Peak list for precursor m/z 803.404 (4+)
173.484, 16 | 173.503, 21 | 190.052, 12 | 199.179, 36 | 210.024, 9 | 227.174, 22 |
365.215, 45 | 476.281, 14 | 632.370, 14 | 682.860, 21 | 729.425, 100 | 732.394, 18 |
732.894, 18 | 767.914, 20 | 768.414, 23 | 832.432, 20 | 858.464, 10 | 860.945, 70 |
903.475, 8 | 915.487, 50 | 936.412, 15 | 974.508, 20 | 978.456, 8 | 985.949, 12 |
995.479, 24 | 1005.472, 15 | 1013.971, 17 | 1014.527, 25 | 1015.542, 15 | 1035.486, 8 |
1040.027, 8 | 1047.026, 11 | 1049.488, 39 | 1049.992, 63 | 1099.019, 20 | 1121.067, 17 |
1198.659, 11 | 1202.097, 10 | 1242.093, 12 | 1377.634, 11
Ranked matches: no peptide assigned
Neutral mass: 3209.587 Da

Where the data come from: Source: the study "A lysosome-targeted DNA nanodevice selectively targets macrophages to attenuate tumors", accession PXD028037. The biological source of the sample is Mus musculus. Digestion of the proteins employed trypsin. Fragmentation by HCD; spectra measured on Orbitrap Fusion Lumos.